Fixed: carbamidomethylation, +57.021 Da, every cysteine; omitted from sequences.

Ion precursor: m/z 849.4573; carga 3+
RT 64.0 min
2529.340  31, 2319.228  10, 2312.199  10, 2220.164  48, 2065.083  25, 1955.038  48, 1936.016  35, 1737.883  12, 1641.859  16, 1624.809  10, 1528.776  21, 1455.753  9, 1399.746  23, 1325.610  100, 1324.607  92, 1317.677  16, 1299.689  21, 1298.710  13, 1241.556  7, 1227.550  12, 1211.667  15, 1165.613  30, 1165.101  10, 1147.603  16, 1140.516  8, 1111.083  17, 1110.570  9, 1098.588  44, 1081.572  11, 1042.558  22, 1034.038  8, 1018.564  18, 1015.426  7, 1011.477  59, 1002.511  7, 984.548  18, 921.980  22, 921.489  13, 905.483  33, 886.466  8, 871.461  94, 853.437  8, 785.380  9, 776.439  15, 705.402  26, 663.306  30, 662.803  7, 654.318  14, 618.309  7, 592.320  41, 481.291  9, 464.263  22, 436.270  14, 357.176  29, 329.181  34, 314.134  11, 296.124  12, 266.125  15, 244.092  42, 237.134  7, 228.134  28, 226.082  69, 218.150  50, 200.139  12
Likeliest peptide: LNVHQIAELETSLNIPRPTSDAK
Confidence in the match: 0.99
Elemental formula: C110H184N32O37 | Explained intensity: 49% | Cleavages seen: 16 of 22 | From protein: Alanine--tRNA ligase (ALA1, A0A8S8ZG11) | Position in protein: 612-634 | Neutral mass: 2545.350 Da
Ion assignments:
871.46	y8
218.15	y2
2220.16	y20
1955.04	y18
1098.59	y10
592.32	b5
905.48	b8
228.13	b2
705.40	b6
2065.08	y19-H2O
1399.75	y13
464.26	b4
1528.78	y14
984.55	y9
1018.56	b9
1641.86	y15
1147.60	b10
1317.68	b12-H2O
1211.67	y11
266.13	internal HQ
776.44	b7
654.32	internal PRPTSD
1298.71	y12
921.49	y17++
200.14	a2
1081.57	y10-NH3
2319.23	y21
2312.20	b21-NH3
1165.10	b21++
1110.57	y20++
237.13	internal VH
618.31	y6

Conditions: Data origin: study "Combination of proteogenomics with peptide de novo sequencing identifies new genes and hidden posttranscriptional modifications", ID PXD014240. Sampled organism(s): Sordaria macrospora. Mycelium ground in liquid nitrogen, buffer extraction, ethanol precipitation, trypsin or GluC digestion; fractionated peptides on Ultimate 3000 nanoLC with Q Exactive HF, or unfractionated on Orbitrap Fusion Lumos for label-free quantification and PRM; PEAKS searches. Experimental condition: strain: R19027 (wild type); genotype: wild type; genome: PRJNA391581; material: mycelium; time: 7 days; medium: BMM liquid medium; method: trypsin digestion, pH 8. The enzyme used for digestion was trypsin.